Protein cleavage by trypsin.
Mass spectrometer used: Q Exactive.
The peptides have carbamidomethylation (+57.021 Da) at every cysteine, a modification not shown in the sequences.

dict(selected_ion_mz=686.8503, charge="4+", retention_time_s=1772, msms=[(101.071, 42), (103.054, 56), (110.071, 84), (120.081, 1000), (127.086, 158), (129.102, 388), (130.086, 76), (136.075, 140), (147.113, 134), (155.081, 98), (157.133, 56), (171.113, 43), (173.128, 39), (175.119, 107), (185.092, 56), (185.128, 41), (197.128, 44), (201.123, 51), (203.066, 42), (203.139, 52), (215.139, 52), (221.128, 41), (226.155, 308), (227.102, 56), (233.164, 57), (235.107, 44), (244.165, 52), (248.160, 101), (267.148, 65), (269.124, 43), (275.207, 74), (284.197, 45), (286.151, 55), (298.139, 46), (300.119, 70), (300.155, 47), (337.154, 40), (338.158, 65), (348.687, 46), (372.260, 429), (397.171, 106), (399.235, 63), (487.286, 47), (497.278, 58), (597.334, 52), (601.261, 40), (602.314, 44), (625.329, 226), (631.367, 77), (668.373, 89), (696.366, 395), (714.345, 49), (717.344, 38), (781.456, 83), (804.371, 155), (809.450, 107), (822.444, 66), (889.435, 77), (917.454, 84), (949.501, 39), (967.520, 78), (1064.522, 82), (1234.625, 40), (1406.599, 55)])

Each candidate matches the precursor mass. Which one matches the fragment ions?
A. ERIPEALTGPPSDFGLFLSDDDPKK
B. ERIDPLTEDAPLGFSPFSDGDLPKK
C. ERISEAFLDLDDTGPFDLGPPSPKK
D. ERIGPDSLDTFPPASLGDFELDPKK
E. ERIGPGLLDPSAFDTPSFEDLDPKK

Answer A: ERIPEALTGPPSDFGLFLSDDDPKK. Tally of matched b and y ions: 18 for A, 5 for B, 5 for C, 6 for D and 6 for E.

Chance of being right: 0.99
Peak annotations:
y(1)	147.113
y(2)	275.207
y(3)	372.260
y(4)	487.286
y(5)	602.314
y(6)	717.344
y(7)	804.371
y(8)	917.454
y(9)	1064.522
y(11)	1234.625
y(16) 2+	889.435
b(2)	286.151
b(3)	399.235
b(5)	625.329
b(6)	696.366
b(6) 2+	348.687
b(7)	809.450
b(9)	967.520
y(1)-H2O	129.102
y(1)-NH3	130.086
b(2)-NH3	269.124
b(9)-H2O	949.501
a(5)	597.334
a(6)	668.373
a(7)	781.456
int. GP-CO	127.086
int. GP	155.081
int. AL-CO	157.133
int. GL	171.113
int. LS-CO	173.128
int. PS	185.092
int. AL	185.128
int. LT-H2O	197.128
int. LS	201.123
int. SD	203.066
int. LT	215.139
int. PK	226.155
int. PE	227.102
int. PEA	298.139
int. PSD	300.119
int. PPSD	397.171
int. PPSDFG	601.261
imm. F	120.081